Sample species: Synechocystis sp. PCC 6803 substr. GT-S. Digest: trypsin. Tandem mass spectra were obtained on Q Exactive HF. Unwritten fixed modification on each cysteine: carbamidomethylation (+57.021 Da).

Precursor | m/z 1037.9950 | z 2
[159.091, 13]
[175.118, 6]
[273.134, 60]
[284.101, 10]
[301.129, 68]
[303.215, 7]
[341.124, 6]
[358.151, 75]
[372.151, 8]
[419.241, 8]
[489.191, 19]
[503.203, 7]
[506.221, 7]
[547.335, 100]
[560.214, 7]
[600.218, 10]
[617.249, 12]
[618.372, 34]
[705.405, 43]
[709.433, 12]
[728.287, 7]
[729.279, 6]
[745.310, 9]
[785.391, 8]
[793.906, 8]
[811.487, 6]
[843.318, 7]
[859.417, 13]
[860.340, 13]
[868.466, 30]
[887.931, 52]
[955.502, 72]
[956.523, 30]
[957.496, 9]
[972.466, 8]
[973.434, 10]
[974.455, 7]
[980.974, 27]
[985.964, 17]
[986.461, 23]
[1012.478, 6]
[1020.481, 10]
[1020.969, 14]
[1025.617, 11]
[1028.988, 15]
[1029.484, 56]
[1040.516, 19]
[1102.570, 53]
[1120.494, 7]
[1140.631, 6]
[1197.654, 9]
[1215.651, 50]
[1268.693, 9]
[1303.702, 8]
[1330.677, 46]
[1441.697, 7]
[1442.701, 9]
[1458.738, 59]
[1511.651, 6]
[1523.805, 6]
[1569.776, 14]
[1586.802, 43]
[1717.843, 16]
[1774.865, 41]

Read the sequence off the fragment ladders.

Precursor neutral mass is 2073.975 Da (m/z 1037.9950, charge state 2+).

y ladder, read from the C-terminal end, beginning with water plus a proton (19.018):
y2 303.215: +284.197 = tentatively K + R, order unknown
y4 547.335: +244.120 = tentatively F + P, or L/I + M, order unknown
y5 618.372: +71.037 = A
y6 705.405: +87.033 = S
y7 868.466: +163.061 = Y
y8 955.502: +87.036 = S
y9 1102.570: +147.068 = F
y10 1215.651: +113.081 = L/I
y11 1330.677: +115.026 = D
y12 1458.738: +128.061 = Q
y13 1586.802: +128.064 = Q
y14 1717.843: +131.041 = M
y15 1774.865: +57.022 = G
MH+ minus the last y ion: 300.12 = tentatively H + Y, or N + W, order unknown

Here is the b series, read from the N-terminus and starting from a proton (1.007):
b2 301.129: +300.122 = tentatively H + Y, or N + W, order unknown
b3 358.151: +57.022 = G
b4 489.191: +131.040 = M
b5 617.249: +128.058 = Q
b6 745.310: +128.061 = Q
b7 860.340: +115.030 = D
b8 973.434: +113.094 = L/I
b9 1120.494: +147.060 = F

Reading, N- to C-terminus: [300.122 Da]GMQQDLFSYSA[244.120 Da][284.197 Da] (unresolved stretches are given as masses). Each L may be isoleucine.

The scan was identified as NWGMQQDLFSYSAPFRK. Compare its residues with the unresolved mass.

- NW: calculated 300.122, observed 300.122
- PF: calculated 244.121, observed 244.120
- RK: calculated 284.196, observed 284.197
Total: 2073.973 Da calculated, 2073.975 Da from the precursor.

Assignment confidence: almost certain, 99%
Peaks accounted for: {"W immonium": 159.091, "a2": 273.134, "b2-NH3": 284.101, "b2": 301.129, "y2": 303.215, "b3-NH3": 341.124, "b3": 358.151, "internal QQD": 372.151, "b4": 489.191, "y4": 547.335, "b5-NH3": 600.218, "b5": 617.249, "y5": 618.372, "y6": 705.405, "b6-NH3": 728.287, "b6": 745.310, "y13-NH3^2": 785.391, "y13^2": 793.906, "b7-NH3": 843.318, "y14^2": 859.417, "b7": 860.340, "y7": 868.466, "y15^2": 887.931, "y8": 955.502, "y16-NH3^2": 972.466, "b8": 973.434, "y16^2": 980.974, "parent-H2O^2": 1028.988, "parent-NH3^2": 1029.484, "y9": 1102.570, "b9": 1120.494, "y10-H2O": 1197.654, "y10": 1215.651, "y11": 1330.677, "y12-NH3": 1441.697, "y12-NH3 M+1": 1442.701, "y12": 1458.738, "b13-NH3": 1511.651, "y13-NH3": 1569.776, "y13": 1586.802, "y14": 1717.843, "y15": 1774.865}